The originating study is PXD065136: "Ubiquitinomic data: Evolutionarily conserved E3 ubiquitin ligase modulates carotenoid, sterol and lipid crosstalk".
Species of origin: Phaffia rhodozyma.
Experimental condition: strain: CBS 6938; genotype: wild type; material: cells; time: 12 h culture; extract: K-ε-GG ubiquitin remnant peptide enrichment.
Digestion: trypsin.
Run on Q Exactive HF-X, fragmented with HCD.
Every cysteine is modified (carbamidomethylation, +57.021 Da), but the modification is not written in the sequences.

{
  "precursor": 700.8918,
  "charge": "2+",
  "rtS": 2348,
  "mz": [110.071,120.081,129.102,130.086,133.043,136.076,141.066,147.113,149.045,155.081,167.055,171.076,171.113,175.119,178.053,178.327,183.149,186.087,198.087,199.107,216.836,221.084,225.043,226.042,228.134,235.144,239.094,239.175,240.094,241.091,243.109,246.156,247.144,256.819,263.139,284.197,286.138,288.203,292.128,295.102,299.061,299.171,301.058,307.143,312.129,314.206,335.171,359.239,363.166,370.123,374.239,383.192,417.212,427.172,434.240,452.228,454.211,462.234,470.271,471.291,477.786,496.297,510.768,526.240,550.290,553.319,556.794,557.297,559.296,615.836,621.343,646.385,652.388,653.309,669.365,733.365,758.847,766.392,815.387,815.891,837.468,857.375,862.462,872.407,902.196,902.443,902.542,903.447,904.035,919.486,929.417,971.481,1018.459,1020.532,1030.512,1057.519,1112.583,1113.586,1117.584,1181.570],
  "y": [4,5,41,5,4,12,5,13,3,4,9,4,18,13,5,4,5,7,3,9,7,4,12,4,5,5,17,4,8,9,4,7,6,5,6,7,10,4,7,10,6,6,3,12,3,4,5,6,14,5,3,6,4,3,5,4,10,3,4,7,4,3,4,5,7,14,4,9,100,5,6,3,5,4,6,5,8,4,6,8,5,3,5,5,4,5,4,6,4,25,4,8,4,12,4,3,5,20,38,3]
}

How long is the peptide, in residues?
It contains 13 residues.

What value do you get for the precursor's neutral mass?
Evaluating 2 × (m/z − 1.00728) gives 1399.769 Da.

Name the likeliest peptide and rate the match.
1. IGLPTGSESK(gg)AVK (confidence 99%)

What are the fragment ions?
559.296 y10++
129.102 y1-H2O+
1117.584 y10+
919.486 y8+
171.113 b2+
147.113 y1+
1020.532 y9+
284.197 b3+
550.290 y10-H2O++
615.836 y11++
130.086 y1-NH3+
862.462 y7+
510.768 y9++
646.385 y5+

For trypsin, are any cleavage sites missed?
None were missed.

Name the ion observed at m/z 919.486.
The peak at m/z 919.486 comes from y8+, that is, the last 8 residues (GSESKAVK), charge 1+.